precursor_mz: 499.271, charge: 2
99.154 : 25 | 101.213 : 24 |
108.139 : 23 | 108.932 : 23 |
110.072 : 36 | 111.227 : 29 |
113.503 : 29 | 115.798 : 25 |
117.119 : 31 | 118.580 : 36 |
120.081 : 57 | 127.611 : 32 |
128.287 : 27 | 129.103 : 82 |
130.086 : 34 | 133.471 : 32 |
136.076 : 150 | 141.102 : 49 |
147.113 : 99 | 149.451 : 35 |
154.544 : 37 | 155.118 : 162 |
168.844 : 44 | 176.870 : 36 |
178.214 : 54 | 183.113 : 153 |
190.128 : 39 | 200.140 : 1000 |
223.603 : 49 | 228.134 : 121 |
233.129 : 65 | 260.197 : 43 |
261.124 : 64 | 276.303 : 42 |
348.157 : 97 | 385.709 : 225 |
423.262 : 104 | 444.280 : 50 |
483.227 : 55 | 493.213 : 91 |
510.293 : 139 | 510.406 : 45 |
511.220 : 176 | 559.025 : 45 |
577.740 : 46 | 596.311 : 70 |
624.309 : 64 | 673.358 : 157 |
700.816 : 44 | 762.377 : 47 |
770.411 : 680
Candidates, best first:
1. NLPYSYIK (firm, 99%)
PTMs: none
Elemental formula: C48H72N10O13
Theoretical neutral mass: 996.5280 Da
Bonds covered: 6 of 7
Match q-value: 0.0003
Taxon: Plasmodium berghei
Neutral mass: 996.527 Da
Order not fixed by the main ion series: N1-L2
Peaks accounted for:
y1-H2O: 129.103
y1-NH3: 130.086
Y immonium: 136.076
y1: 147.113
a2: 200.140
b2: 228.134
int(PY-CO): 233.129
y2: 260.197
int(PY): 261.124
int(PYS): 348.157
y6^2: 385.709
y3: 423.262
y4: 510.293
int(PYSY): 511.220
int(PYSYI): 624.309
y5: 673.358
y6: 770.411

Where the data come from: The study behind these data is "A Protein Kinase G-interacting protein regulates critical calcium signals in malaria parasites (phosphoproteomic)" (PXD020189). Organism of origin: Plasmodium berghei ANKA. The study examines how the cGMP-dependent protein kinase PKG controls calcium signals in malaria parasites through its partner protein ICM1. Phosphoproteomic analysis in Plasmodium berghei gametocytes maps a densely phosphorylated ICM1 region whose phosphorylation depends on PKG activity. Recorded for this sample: strain: ANKA. Enzymatic digestion was performed using trypsin. Instrument = Orbitrap Fusion Lumos.